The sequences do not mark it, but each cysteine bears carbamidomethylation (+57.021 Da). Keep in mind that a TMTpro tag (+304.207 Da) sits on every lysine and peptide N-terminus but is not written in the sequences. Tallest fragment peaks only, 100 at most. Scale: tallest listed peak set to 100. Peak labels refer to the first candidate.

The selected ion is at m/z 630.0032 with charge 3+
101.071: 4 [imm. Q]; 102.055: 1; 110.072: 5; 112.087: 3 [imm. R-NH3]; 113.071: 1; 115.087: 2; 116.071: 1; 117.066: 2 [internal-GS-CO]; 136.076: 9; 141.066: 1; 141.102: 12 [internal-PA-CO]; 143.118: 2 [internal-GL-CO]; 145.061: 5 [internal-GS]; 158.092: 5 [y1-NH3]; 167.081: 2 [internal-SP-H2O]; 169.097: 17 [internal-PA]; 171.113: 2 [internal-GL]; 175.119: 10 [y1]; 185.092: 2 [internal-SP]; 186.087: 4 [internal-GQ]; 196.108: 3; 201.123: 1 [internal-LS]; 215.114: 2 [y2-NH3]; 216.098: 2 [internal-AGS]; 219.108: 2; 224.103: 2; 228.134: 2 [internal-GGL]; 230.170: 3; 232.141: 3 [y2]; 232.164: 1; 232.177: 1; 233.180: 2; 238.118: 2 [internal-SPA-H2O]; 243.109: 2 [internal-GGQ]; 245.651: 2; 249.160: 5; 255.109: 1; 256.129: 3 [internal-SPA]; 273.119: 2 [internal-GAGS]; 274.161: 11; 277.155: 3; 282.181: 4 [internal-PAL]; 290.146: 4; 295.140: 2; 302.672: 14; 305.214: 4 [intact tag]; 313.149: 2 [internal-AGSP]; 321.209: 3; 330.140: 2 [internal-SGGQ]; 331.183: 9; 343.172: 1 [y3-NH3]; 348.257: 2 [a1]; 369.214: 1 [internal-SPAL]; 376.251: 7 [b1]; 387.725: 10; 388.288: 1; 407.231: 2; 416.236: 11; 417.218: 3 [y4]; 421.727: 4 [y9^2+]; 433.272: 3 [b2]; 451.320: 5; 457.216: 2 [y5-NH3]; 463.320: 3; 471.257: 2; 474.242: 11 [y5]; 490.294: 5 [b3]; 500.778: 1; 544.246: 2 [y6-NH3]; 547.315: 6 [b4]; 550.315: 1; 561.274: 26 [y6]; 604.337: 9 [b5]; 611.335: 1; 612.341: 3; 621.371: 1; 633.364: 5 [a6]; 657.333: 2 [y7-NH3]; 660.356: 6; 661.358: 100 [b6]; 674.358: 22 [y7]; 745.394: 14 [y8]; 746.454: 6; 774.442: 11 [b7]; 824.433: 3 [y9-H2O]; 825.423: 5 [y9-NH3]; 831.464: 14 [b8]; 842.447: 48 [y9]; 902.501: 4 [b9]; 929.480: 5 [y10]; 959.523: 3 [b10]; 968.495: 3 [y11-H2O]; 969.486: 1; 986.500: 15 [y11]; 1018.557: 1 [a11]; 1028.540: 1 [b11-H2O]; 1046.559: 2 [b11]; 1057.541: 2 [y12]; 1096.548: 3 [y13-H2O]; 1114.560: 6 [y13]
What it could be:
#1 AGGGGGLGAGSPALSGGQGR, high
Modifications: only the fixed ones; Mass error: -0.3 ppm; Matched intensity: 76%; Bonds covered: 18 of 19; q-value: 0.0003; Protein: Ras-related protein Rab-12 (RAB12, Q6IQ22); Protein positions: 11-30; Neutral mass: 1886.988 Da; Order not fixed by the main ion series: G17-Q18

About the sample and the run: The origin of the sample is Homo sapiens. Experimental condition: strain: HEK293; material: cells; fraction: 8. The digest was prepared with trypsin. Measured on Q Exactive (HCD).